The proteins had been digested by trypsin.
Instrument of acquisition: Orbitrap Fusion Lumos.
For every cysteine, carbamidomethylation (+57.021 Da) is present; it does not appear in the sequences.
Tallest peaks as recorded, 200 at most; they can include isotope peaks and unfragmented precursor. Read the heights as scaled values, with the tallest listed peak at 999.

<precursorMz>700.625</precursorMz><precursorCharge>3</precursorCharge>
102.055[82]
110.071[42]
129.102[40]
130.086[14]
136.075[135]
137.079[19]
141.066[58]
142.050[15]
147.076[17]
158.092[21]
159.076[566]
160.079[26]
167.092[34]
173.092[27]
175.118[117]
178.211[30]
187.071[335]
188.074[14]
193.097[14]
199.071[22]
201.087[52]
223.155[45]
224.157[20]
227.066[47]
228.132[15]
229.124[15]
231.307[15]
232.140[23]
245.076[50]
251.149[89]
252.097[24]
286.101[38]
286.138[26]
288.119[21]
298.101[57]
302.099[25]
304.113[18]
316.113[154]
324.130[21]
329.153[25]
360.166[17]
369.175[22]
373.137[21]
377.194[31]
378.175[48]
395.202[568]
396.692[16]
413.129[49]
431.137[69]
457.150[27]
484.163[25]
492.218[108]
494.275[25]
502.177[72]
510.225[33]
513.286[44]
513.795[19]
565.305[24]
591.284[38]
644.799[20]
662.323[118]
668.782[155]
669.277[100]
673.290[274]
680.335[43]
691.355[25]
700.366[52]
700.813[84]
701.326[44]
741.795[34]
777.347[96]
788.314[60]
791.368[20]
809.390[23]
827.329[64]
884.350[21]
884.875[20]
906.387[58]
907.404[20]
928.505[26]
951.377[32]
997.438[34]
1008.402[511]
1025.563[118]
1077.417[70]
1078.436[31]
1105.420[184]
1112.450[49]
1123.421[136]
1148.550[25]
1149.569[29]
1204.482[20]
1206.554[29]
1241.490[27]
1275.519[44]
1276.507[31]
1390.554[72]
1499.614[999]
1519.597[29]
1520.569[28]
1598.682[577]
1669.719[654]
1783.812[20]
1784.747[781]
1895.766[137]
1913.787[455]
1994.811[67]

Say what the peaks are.
y(1) (175.118), y(3) (395.202), y(4) (510.225), y(5) (673.290), y(6) (788.314), y(7) (951.377), y(8) (1008.402), y(9) (1123.421), y(11)²⁺ (668.782), y(12) (1499.614), y(13) (1598.682), y(14) (1669.719), y(15) (1784.747), y(16) (1913.787), b(2) (187.071), b(3) (316.113), b(4) (431.137), b(5) (502.177), y(1)-NH3 (158.092), y(3)-H2O (377.194), y(3)-NH3 (378.175), y(4)-H2O (492.218), y(9)-H2O (1105.420), y(12)-NH3²⁺ (741.795), y(16)-H2O (1895.766), b(3)-H2O (298.101), b(4)-H2O (413.129), b(5)-H2O (484.163), a(2) (159.076), a(3) (288.119), AE-CO internal (173.092), AE internal (201.087), ED-H2O internal (227.066), ED internal (245.076), DAV internal (286.138), GRD internal (329.153), immonium E (102.055), immonium Y (136.075), immonium Y M+1 (137.079), a(2) M+1 (160.079), b(2) M+1 (188.074)

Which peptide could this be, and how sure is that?
DAEDAVYGRDGYDYDGYR - confident

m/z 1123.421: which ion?
That peak, m/z 1123.421, is y(9): the last 9 residues (DGYDYDGYR), charge 1+.

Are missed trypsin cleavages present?
1 skipped, after R9.

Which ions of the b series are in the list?
b2, b3, b4 and b5.

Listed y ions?
y1, y3, y4, y5, y6, y7, y8, y9, y11, y12, y13, y14, y15 and y16.